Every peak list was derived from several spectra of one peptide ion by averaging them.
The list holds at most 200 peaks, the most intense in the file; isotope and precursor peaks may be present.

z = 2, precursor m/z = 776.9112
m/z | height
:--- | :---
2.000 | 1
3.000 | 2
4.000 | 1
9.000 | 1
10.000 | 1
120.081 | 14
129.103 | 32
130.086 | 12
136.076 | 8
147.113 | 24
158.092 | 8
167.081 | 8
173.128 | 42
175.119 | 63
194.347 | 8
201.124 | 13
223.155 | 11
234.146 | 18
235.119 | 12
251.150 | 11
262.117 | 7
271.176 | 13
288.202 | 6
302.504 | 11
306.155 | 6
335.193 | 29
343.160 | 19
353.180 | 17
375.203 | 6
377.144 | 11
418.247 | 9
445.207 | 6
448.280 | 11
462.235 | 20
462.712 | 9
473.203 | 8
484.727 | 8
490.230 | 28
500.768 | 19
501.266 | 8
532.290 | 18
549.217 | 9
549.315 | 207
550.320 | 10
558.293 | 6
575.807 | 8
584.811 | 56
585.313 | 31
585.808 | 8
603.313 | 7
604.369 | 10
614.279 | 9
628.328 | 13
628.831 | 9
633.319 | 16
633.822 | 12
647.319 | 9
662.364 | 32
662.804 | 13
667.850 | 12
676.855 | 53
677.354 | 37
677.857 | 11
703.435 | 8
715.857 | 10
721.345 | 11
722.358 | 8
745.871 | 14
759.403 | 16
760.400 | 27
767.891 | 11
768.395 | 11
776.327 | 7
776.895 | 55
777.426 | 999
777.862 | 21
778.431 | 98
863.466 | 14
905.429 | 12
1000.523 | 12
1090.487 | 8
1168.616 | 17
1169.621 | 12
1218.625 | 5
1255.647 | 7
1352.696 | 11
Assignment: SLPSPAHC[Carbamidomethyl]VGVITSK (secure, 99%)
Mods: carbamidomethylation on C8; Formula: C67H113N19O21S; Explained intensity: 22%; Bonds covered: 11 of 14; Order not fixed by the main ion series: S1-L2, P5-A6, G10-V11
Fragment matches:
584.811 → y11^2
676.855 → y13^2
173.128 → a2
677.354 → y13^2 iso1
129.103 → y1-H2O
585.313 → y11^2 iso1
335.193 → y3
147.113 → y1
500.768 → y9^2
234.146 → y2
353.180 → internal-PSPA
1168.616 → y11
863.466 → y8
628.328 → y12^2
201.124 → b2
667.850 → y13-H2O^2
1169.621 → y11 iso1
130.086 → y1-NH3
1000.523 → y9
448.280 → y4
677.857 → y13^2 iso2
1352.696 → y13
604.369 → y6
628.831 → y12^2 iso1
501.266 → y9^2 iso1
703.435 → y7
585.808 → y11^2 iso2
575.807 → y11-H2O^2
1255.647 → y12
306.155 → internal-PAH
1218.625 → b12

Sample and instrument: The sample material stems from Escherichia coli. The spectra were recorded with HCD fragmentation.